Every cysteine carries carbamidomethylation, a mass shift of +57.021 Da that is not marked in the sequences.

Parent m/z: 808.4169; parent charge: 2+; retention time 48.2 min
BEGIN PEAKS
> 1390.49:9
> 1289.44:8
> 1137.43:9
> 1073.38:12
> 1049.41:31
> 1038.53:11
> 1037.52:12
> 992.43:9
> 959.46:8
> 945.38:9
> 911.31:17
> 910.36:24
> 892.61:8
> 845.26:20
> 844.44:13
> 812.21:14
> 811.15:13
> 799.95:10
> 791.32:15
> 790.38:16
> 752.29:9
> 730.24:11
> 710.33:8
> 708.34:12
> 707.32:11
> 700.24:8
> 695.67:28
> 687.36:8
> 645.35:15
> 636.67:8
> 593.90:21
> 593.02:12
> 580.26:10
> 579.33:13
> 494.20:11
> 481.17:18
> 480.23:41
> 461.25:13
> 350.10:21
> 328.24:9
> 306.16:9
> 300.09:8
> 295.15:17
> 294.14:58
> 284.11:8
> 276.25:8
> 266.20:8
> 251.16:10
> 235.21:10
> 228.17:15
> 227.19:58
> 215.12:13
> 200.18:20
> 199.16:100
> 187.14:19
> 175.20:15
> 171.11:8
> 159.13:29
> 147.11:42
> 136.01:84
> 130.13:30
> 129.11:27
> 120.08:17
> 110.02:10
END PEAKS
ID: ILTSENNHQVWFK
Conf.: 0.99
Other possibilities: -
Molecular formula: C74H110N20O21
Calculated monoisotopic mass: 1614.8154 Da
Mass error: +2.4 ppm
Backbone bonds with an ion: 8 of 12
Precursor neutral mass: 1614.819 Da
Matched peaks: 199.16: a2 | 227.19: b2 | 294.14: y2 | 147.11: y1 | 480.23: y3 | 130.13: y1-NH3 | 159.13: imm W | 695.67: y11(2+) | 129.11: y1-H2O | 481.17: y3 iso1 | 120.08: imm F | 579.33: y4 | 844.44: y6 | 1037.52: b9 | 707.32: y5 | 110.02: imm H | 328.24: b3 | 276.25: y2-H2O | 300.09: a3

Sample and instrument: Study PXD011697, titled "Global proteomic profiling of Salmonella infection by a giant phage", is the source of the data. Taxonomy: Salmonella phage SPN3US. Conditions of this sample: material: cells; medium: M9CA medium with glucose. The sample was digested using trypsin. Acquisition instrument: Orbitrap Fusion Lumos. MS2 resolution: low (0.5 m/z tolerance).